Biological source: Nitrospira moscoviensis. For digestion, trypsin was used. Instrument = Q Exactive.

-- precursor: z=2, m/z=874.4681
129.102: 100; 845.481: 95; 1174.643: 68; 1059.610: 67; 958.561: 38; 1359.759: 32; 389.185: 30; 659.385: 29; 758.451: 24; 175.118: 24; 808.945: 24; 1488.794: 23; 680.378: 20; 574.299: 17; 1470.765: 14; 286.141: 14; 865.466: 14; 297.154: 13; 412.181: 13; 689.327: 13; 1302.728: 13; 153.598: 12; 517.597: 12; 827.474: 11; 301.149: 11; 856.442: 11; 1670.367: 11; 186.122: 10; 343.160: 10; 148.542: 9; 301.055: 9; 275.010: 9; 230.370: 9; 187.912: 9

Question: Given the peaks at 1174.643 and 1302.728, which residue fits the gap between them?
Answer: Gap 128.085: lysine (K), residue mass 128.095.

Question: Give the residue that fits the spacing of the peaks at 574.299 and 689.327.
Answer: Observed difference: 115.028. Matching residue: aspartate (D). Residue mass: 115.027.

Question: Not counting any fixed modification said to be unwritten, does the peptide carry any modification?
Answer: Modifications to report: none.

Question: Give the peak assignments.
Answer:
m/z 175.118: y1
m/z 186.122: internal GK
m/z 301.149: internal GKD
m/z 389.185: b3
m/z 574.299: b5
m/z 659.385: y6
m/z 680.378: y13++
m/z 689.327: b6
m/z 758.451: y7
m/z 808.945: y15++
m/z 827.474: y8-H2O
m/z 845.481: y8
m/z 865.466: parent-H2O++
m/z 958.561: y9
m/z 1059.610: y10
m/z 1174.643: y11
m/z 1302.728: y12
m/z 1359.759: y13
m/z 1470.765: y14-H2O
m/z 1488.794: y14

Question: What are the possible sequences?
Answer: MKEGKDTISVTGNVLR (prob. 99%)

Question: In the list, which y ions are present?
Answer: y1, y6, y7, y8, y9, y10, y11, y12, y13, y14 and y15.

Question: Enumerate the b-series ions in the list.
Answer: b3, b5 and b6.